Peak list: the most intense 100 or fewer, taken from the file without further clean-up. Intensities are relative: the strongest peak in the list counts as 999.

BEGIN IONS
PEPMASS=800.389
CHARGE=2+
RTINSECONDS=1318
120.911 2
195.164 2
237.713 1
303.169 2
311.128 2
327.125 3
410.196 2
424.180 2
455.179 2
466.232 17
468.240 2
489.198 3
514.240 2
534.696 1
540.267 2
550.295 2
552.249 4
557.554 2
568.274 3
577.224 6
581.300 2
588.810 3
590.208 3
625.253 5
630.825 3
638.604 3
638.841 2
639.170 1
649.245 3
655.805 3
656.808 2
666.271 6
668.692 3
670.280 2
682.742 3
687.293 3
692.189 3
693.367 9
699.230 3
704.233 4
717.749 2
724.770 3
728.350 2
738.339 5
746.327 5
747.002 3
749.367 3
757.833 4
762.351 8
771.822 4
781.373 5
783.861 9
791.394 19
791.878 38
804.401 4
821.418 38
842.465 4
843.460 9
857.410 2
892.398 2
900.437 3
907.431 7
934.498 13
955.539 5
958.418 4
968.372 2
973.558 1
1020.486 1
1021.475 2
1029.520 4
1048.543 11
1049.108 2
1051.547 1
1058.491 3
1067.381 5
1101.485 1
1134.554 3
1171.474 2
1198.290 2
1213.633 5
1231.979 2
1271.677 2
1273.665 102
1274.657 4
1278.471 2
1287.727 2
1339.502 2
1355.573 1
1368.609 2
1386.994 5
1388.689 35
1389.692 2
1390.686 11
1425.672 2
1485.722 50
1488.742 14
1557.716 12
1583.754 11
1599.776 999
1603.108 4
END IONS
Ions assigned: y2 +QR at 303.169, y3 +Y at 466.232, y5 +NI at 693.367, y6 +Q at 821.418, y7 +I at 934.498, y8 +N at 1048.543, y9^2 +Q at 588.810, y10 +P at 1273.665, y11 +D at 1388.689, y12 +P at 1485.722, b3 +NPD at 327.125, b4 +P at 424.180, b6 +QN at 666.271, b8 +IQ at 907.431, b9 +N at 1021.475, b10 +I at 1134.554, b12 +YQ at 1425.672, y6-NH3 at 804.401, b6-NH3 at 649.245, precursor-H2O^2 at 791.394, precursor-NH3^2 at 791.878, precursor at 1599.776, PQNIQ internal at 581.300, y11 13C at 1389.692
Putative IDs:
1. NPDPQNIQNIYQR: secure
Mods: none; Molecular formula: C68H106N22O23; Calculated monoisotopic mass: 1598.7801 Da; Intensity explained: 84%; Protein match: Uncharacterized protein (PDIGIT_LOCUS14105, A0A9W4USZ3); Residues: 705-717; Precursor neutral mass: 1598.763 Da; Residues whose order the peaks leave open: none

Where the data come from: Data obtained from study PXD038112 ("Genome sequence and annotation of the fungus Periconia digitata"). The biological material was derived from Periconia digitata. The sample: strain: Y3 (CNCM I-4278); material: mycelium. Digest: trypsin. Instrument | timsTOF Pro.